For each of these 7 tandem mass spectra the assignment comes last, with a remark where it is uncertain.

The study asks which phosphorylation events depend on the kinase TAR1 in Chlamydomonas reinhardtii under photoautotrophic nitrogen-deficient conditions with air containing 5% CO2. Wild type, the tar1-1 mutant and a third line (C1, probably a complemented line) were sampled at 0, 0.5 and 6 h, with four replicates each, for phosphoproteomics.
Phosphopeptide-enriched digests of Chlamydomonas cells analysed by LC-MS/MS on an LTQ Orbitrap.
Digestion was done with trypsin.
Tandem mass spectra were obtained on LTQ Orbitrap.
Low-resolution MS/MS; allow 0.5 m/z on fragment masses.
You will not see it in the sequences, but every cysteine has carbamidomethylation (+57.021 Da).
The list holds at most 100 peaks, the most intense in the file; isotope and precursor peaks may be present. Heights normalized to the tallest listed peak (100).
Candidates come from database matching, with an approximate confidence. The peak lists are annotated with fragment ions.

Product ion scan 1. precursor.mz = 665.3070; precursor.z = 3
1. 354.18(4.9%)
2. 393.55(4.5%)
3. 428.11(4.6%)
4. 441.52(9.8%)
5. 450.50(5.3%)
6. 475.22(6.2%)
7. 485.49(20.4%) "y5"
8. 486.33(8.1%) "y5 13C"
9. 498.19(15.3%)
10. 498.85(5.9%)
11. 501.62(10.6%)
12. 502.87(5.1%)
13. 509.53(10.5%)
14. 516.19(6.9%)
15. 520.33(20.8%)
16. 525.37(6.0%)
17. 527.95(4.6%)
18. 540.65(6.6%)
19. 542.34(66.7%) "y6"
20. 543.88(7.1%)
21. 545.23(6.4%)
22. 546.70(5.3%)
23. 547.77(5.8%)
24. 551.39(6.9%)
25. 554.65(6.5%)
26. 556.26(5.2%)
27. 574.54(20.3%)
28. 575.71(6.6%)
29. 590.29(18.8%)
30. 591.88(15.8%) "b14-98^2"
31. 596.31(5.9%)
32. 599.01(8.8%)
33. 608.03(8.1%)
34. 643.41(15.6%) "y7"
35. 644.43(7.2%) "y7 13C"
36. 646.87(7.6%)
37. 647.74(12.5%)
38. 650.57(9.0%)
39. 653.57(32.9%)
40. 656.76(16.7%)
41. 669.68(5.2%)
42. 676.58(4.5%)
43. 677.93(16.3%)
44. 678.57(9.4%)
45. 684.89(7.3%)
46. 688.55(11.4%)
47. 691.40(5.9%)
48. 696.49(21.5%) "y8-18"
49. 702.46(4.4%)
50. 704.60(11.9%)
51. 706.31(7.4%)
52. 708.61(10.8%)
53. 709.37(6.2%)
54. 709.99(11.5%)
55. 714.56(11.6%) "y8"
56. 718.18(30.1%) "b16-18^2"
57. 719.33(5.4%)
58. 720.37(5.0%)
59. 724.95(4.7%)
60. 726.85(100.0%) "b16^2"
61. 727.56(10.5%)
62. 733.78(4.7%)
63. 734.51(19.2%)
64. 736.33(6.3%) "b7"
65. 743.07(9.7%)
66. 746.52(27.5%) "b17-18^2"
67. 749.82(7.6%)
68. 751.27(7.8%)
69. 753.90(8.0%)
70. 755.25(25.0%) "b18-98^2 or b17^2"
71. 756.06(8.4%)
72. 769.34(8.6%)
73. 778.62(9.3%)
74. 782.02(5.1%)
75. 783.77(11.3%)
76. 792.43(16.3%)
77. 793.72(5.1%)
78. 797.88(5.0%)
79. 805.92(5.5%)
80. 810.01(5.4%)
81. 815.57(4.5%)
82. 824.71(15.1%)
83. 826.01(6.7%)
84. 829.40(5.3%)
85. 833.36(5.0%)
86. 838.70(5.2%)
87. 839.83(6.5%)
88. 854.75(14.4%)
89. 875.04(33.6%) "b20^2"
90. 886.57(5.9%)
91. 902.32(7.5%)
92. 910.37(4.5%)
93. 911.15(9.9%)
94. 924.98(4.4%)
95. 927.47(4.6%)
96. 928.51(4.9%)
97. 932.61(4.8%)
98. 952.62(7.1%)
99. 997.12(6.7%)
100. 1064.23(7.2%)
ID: NLS[Phospho]NGGLSNSAGGAATGPAAAR (probable, 90%); NLSNGGLSNS[Phospho]AGGAATGPAAAR (outside chance, 5%)
Modified residues: phosphorylation on S3 | Precursor mass error: -1.1 ppm

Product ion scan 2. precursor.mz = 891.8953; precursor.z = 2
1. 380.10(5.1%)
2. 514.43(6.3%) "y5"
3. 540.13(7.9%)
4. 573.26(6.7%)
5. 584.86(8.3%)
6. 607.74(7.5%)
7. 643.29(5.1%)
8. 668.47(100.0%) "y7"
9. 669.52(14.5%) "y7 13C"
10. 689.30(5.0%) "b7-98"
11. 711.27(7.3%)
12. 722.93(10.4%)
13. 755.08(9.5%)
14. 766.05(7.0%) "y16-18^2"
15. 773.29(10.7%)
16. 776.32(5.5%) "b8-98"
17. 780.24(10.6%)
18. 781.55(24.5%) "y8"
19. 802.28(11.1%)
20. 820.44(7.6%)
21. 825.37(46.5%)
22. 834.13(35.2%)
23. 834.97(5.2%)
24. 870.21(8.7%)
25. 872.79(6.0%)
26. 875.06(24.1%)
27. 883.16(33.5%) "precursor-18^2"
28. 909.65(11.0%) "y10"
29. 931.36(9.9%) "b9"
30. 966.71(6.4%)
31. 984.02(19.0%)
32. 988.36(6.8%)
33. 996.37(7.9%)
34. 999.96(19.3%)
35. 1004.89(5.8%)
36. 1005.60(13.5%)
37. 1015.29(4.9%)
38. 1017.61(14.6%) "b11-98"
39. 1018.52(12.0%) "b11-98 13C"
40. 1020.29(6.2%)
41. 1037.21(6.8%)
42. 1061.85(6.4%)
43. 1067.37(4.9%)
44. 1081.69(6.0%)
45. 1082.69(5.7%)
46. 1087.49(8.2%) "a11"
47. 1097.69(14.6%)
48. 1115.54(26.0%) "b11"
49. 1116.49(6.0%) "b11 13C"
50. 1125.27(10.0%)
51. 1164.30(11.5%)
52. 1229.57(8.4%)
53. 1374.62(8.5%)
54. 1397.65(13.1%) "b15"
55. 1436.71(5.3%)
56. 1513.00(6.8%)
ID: M[Oxidation]SQSGS[Phospho]LSGALPGGANPR (uncertain, 40%); M[Oxidation]SQS[Phospho]GSLSGALPGGANPR (outside chance, 20%); M[Oxidation]S[Phospho]QSGSLSGALPGGANPR (outside chance, 15%); M[Oxidation]SQSGSLS[Phospho]GALPGGANPR (outside chance, 10%)

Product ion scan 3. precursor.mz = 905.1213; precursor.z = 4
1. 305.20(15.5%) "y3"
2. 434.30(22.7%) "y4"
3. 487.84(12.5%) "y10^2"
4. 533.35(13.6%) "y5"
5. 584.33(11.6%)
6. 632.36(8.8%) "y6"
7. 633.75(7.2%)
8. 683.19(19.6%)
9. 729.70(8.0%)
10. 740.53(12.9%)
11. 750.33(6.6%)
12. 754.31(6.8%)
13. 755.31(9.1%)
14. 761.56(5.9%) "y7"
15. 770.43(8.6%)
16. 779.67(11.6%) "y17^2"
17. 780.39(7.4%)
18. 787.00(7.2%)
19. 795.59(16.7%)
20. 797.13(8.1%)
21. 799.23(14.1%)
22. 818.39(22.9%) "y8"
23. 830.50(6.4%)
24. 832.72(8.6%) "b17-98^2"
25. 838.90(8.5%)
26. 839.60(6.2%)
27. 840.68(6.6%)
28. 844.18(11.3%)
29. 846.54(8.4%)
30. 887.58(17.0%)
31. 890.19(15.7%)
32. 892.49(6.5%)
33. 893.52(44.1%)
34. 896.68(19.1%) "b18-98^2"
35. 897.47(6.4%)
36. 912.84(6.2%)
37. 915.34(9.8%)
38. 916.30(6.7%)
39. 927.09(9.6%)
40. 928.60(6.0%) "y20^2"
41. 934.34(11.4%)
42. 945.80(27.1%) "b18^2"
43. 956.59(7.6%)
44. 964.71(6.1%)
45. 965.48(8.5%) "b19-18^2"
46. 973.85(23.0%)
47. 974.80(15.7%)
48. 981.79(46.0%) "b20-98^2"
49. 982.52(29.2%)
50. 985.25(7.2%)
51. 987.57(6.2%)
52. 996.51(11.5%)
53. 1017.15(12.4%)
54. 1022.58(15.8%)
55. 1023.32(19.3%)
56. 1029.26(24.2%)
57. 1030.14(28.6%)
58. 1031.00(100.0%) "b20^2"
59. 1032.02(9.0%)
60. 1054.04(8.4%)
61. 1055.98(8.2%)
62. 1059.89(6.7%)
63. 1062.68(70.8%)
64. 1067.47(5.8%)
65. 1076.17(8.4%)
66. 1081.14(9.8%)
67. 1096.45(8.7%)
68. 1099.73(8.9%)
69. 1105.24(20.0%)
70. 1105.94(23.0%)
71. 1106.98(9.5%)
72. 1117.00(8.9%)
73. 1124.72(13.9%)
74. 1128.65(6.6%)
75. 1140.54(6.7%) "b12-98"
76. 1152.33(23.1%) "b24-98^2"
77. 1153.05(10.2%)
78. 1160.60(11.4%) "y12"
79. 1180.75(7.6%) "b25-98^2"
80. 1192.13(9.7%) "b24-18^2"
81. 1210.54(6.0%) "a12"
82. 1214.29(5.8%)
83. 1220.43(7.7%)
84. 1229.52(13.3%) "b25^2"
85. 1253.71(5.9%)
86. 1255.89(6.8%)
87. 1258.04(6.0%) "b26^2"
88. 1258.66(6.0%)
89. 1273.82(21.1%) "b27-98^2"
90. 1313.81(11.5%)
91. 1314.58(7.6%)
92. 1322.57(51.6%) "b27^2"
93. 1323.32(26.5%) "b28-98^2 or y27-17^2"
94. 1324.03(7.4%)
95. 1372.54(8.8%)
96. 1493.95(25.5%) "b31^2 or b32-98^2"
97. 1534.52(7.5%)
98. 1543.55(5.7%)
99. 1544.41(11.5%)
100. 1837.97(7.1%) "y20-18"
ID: AAGGHNVGYES[Phospho]DDS[Phospho]NAGQGLPDGAGGEVGGEVVESAK (favoured, 65%); AAGGHNVGY[Phospho]ESDDS[Phospho]NAGQGLPDGAGGEVGGEVVESAK (outside chance, 20%); AAGGHNVGY[Phospho]ES[Phospho]DDSNAGQGLPDGAGGEVGGEVVESAK (outside chance, 15%)

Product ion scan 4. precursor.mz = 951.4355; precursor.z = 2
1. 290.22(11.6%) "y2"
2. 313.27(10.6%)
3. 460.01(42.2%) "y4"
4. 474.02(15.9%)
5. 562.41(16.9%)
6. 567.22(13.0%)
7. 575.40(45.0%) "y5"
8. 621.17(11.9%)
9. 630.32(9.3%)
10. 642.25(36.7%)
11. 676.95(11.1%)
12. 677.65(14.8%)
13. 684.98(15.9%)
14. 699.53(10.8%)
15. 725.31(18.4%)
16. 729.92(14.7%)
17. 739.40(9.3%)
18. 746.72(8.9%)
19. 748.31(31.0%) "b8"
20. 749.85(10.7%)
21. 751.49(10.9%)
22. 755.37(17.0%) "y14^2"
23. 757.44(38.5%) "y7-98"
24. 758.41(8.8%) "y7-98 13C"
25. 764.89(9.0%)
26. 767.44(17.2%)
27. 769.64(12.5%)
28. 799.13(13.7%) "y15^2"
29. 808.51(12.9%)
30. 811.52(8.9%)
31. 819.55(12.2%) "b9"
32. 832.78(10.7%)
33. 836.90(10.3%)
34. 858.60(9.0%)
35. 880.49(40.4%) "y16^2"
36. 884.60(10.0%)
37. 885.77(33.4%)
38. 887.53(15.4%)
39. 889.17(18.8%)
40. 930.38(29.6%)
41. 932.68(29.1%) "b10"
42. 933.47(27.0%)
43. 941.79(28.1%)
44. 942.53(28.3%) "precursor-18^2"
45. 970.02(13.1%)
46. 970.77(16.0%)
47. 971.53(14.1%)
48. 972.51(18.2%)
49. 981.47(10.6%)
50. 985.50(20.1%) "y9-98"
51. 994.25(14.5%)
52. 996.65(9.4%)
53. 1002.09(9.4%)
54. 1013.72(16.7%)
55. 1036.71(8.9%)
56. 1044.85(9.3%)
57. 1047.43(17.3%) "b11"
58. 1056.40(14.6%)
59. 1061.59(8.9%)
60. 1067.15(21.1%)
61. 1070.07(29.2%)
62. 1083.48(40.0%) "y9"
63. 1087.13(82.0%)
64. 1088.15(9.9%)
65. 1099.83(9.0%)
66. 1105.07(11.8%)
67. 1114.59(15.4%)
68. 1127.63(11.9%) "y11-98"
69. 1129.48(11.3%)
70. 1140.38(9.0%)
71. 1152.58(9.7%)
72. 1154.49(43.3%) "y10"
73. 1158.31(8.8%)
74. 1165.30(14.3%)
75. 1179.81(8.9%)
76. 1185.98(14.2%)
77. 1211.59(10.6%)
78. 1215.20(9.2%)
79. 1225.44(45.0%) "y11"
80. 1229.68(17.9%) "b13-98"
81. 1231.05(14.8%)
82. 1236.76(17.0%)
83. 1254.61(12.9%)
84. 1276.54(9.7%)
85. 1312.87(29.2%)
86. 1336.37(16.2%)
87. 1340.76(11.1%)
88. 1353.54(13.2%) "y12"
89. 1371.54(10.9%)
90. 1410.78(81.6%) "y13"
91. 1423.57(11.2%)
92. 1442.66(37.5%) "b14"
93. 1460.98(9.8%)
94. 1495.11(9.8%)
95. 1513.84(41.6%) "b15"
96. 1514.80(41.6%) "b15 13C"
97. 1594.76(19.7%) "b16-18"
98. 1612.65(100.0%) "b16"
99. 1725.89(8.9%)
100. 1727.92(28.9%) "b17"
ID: AAYSVGQAALDS[Phospho]LDAVDR (secure, 99%)
Modified residues: phosphorylation on S12 | Precursor mass error: -0.2 ppm | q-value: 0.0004

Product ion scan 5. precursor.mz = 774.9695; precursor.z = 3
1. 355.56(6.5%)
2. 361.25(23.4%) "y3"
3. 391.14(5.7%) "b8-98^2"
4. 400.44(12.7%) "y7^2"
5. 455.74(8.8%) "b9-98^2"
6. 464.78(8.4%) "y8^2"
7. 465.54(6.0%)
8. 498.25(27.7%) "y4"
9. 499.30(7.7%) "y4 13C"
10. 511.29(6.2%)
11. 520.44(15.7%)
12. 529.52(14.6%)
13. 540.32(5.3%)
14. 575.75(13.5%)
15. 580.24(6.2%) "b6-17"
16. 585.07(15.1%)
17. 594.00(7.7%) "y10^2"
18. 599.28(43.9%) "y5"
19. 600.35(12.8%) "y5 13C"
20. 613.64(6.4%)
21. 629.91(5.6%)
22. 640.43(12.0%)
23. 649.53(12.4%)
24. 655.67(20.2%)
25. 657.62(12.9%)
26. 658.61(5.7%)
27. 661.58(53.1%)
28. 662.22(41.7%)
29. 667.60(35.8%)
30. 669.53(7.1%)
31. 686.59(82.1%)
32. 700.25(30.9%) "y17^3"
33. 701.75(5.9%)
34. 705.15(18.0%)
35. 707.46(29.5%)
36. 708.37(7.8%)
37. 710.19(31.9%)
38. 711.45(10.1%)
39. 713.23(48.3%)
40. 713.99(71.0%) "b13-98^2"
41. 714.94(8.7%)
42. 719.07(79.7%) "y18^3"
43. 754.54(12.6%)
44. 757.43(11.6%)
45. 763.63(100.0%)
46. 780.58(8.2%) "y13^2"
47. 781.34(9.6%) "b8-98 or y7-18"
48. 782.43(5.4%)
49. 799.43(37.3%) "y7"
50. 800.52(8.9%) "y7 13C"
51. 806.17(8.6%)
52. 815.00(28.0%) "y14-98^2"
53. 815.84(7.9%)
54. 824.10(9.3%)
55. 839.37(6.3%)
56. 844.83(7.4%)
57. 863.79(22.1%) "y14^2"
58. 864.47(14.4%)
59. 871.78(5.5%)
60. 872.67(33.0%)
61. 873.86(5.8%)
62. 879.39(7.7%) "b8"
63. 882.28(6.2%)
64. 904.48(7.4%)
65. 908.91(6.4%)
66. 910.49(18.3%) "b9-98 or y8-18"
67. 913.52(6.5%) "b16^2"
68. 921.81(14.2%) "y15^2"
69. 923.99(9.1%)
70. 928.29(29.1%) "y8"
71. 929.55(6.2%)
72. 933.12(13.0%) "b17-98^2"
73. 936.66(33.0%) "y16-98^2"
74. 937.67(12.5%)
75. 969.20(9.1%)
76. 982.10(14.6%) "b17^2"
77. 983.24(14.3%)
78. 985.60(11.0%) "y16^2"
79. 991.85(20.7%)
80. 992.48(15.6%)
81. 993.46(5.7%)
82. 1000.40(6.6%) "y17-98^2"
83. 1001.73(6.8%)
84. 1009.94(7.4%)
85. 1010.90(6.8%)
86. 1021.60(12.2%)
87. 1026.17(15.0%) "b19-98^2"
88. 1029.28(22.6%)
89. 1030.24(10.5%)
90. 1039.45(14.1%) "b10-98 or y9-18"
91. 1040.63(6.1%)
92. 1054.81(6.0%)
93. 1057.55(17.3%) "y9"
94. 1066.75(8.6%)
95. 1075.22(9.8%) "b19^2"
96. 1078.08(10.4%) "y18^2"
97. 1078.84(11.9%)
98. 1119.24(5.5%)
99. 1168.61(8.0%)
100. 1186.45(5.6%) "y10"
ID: APGQKDS[Phospho]DEEEEEAETHGER (probable, 95%); APGQKDSDEEEEEAET[Phospho]HGER (outside chance, 5%)
Modified residues: phosphorylation on S7 | Precursor mass error: -2.3 ppm | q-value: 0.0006

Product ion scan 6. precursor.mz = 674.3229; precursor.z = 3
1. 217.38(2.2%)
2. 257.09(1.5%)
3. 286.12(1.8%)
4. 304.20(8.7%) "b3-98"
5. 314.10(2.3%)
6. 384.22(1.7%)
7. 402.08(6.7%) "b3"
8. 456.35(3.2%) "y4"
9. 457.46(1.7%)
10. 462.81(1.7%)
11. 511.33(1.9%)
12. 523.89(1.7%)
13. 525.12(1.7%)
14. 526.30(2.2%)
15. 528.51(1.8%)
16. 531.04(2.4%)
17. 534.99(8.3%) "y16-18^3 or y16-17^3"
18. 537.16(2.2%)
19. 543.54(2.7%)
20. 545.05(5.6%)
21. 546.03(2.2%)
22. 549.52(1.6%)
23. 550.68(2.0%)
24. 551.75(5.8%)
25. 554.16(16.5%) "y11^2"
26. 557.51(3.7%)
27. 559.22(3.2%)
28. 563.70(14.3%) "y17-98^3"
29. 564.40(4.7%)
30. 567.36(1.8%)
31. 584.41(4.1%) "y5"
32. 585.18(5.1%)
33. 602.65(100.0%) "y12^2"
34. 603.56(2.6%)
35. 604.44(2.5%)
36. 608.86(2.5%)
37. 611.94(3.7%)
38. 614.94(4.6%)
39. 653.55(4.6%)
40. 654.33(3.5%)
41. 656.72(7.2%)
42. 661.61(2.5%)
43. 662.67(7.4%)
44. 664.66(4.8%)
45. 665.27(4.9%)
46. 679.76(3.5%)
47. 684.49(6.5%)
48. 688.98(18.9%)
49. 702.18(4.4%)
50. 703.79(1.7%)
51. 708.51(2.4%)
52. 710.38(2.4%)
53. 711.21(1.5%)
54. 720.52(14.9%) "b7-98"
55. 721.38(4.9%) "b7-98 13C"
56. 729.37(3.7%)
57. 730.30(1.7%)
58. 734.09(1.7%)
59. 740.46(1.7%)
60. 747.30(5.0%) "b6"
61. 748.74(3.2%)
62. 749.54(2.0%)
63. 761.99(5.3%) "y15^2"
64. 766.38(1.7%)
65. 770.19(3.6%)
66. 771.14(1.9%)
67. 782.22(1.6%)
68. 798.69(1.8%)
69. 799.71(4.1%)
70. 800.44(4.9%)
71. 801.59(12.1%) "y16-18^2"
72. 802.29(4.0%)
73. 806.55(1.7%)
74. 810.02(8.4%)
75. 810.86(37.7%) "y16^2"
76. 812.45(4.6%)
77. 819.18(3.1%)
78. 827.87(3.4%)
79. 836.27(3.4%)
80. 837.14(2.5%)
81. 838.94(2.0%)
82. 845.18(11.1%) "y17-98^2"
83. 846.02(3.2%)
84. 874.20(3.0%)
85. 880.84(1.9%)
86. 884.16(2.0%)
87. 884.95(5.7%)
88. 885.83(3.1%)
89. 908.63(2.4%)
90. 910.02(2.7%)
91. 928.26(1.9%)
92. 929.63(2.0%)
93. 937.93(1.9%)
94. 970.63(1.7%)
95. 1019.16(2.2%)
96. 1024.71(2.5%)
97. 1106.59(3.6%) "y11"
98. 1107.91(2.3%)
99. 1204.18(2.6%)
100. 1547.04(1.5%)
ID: SM[Oxidation]S[Phospho]PFTAPPPAGTVKPPSR (probable, 85%); S[Phospho]M[Oxidation]SPFTAPPPAGTVKPPSR (outside chance, 15%)
Modified residues: oxidation on M2 and phosphorylation on S3 | Precursor mass error: -1.0 ppm

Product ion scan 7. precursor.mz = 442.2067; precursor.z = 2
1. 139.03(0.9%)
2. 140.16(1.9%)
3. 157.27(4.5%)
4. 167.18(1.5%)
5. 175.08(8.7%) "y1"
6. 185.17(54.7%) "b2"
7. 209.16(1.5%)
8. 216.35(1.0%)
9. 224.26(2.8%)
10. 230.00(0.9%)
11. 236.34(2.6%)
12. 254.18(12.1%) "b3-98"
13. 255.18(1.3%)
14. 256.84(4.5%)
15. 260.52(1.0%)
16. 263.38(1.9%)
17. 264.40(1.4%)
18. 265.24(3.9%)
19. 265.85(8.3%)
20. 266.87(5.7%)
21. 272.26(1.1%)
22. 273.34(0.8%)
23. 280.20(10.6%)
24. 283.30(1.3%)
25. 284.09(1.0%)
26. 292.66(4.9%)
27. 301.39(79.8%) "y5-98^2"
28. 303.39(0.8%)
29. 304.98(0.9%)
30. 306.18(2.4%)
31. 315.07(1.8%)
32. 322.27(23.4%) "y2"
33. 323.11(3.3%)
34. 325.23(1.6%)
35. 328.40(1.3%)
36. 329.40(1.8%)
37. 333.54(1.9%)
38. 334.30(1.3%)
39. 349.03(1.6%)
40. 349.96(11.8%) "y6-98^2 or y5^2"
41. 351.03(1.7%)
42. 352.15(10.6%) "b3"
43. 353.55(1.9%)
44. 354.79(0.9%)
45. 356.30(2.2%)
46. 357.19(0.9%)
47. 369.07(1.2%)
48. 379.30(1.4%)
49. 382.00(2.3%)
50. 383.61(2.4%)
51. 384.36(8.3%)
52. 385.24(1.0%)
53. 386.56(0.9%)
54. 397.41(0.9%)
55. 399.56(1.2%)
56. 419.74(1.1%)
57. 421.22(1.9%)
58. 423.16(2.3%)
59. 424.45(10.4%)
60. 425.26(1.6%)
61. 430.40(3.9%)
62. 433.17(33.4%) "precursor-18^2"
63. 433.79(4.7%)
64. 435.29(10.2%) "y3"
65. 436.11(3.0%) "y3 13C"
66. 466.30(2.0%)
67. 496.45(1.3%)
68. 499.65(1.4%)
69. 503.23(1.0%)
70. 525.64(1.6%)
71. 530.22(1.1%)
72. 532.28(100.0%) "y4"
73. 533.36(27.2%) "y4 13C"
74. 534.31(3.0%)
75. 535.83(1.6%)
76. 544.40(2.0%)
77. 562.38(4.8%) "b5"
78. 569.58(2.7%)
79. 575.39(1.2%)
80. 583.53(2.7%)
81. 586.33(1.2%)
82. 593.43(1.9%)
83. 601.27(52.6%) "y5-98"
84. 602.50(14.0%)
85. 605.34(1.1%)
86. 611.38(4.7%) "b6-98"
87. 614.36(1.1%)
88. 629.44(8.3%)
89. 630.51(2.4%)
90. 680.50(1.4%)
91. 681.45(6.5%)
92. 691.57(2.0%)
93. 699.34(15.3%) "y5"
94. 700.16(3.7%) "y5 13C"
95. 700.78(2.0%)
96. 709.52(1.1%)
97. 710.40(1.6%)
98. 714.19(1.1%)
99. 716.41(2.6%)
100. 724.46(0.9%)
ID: SPS[Phospho]PLFR (secure, 99%)
Modified residues: phosphorylation on S3 | Precursor mass error: -1.4 ppm | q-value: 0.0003